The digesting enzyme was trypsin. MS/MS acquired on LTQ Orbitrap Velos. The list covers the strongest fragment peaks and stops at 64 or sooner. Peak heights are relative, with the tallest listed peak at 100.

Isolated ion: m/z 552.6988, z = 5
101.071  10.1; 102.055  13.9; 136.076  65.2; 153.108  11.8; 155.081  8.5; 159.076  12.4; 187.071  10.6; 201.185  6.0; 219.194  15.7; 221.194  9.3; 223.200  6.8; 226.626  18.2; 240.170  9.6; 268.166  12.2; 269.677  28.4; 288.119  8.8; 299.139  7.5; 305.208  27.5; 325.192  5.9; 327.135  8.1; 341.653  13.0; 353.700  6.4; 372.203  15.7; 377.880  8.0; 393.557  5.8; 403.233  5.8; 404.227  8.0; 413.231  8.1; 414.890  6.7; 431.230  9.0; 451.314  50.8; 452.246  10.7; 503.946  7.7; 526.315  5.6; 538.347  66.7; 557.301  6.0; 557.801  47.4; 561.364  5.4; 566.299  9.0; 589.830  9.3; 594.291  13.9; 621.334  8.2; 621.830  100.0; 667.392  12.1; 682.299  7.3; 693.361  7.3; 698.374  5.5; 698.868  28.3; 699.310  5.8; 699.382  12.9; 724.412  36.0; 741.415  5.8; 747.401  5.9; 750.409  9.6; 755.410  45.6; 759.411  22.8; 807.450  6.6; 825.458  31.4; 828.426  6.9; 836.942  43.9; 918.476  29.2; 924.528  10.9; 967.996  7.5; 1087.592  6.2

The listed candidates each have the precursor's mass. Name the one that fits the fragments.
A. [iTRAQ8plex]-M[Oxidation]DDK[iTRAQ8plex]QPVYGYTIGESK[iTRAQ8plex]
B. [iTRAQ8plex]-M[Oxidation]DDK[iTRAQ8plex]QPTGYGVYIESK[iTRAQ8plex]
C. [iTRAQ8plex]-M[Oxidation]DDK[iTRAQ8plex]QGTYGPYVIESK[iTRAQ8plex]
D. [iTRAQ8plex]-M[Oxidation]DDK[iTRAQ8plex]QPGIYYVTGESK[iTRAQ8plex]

Choice D ([iTRAQ8plex]-M[Oxidation]DDK[iTRAQ8plex]QPGIYYVTGESK[iTRAQ8plex]).

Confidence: 0.99
Fragment annotation:
| m/z | ion |
|---|---|
| 101.071 | Q immonium |
| 102.055 | E immonium |
| 136.076 | Y immonium |
| 155.081 | int PG |
| 159.076 | int TG |
| 187.071 | int GE |
| 268.166 | int PGI |
| 269.677 | y(2)++ |
| 288.119 | int TGE |
| 299.139 | int YY-CO |
| 325.192 | y(3)-H2O++ |
| 327.135 | int YY |
| 353.700 | y(4)-H2O++ |
| 404.227 | y(5)-H2O++ |
| 413.231 | y(5)++ |
| 431.230 | int PGIY |
| 451.314 | y(1) |
| 452.246 | b(1) |
| 538.347 | y(2) |
| 557.801 | b(4)++ |
| 561.364 | int K[iTRAQ8plex]Q |
| 594.291 | int PGIYY |
| 621.830 | b(5)++ |
| 667.392 | y(3) |
| 682.299 | b(3) |
| 693.361 | int PGIYYV |
| 698.868 | b(7)++ |
| 724.412 | y(4) |
| 750.409 | y(11)-H2O++ |
| 755.410 | b(8)++ |
| 759.411 | y(11)++ |
| 807.450 | y(5)-H2O |
| 825.458 | y(5) |
| 828.426 | b(9)-NH3++ |
| 836.942 | b(9)++ |
| 918.476 | b(10)++ |
| 924.528 | y(6) |
| 967.996 | b(11)++ |
| 1087.592 | y(7) |